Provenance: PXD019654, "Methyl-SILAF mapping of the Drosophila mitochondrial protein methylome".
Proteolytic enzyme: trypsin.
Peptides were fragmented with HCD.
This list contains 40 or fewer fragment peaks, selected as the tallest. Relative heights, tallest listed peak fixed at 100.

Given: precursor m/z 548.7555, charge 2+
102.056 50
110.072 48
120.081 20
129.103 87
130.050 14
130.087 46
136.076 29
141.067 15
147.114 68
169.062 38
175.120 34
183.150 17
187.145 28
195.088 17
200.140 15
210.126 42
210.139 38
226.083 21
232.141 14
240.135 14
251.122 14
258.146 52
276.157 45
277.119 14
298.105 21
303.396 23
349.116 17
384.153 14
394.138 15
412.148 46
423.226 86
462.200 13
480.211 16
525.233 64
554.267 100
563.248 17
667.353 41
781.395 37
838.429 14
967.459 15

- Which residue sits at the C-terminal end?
  It is lysine (K).

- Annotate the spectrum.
  147.114	y1 +K
276.157	y2 +E
423.226	y3 +F
554.267	y4 +M
667.353	y5 +L
781.395	y6 +N
967.459	y8 +GE
129.103	y1-H2O
130.087	y1-NH3
258.146	y2-H2O
169.062	b2-H2O
298.105	b3-H2O
412.148	b4-H2O
525.233	b5-H2O
102.056	a1
277.119	int. FE
120.081	F immonium

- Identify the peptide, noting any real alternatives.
  1) EGENLMFEK - very high, 99%

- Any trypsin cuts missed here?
  No missed sites.

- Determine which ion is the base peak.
  The ion y4 gives the peak at m/z 554.267; it corresponds to the last 4 residues (MFEK), charge 1+.